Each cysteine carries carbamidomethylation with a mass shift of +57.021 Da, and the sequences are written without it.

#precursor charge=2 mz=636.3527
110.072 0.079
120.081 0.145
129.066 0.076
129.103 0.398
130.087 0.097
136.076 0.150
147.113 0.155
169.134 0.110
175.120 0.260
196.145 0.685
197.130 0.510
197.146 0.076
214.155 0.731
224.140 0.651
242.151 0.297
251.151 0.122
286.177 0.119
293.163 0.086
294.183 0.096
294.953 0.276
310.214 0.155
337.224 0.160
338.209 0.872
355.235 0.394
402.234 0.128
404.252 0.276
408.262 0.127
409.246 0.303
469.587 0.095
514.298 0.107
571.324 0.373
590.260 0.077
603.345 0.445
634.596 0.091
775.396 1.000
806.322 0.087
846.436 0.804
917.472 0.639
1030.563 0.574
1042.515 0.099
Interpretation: QLLAAGDAQGTVK
Assignment confidence: confident
PTMs: none; Elemental formula: C54H94N16O19; Calculated monoisotopic mass: 1270.6881 Da; Precursor error: +2.1 ppm; Cleavages seen: 7 of 12; Observed mass: 1270.691 Da; Order taken from the database: Q1-L2, G6-D7, A8-Q9, G10-V12
Peak labels: int. AG (129.07); y_1-H2O (129.10); y_1-NH3 (130.09); y_1 (147.11); a_2 (214.16); b_2-H2O (224.14); b_2 (242.15); b_3-H2O (337.22); b_3-NH3 (338.21); b_3 (355.24); y_4 (404.25); b_4-H2O (408.26); b_4-NH3 (409.25); y_5-H2O (514.30); y_6 (603.35); y_8 (775.40); y_9 (846.44); y_10 (917.47); y_11 (1030.56)

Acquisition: Species: Homo sapiens. MS2 fragmentation method: HCD.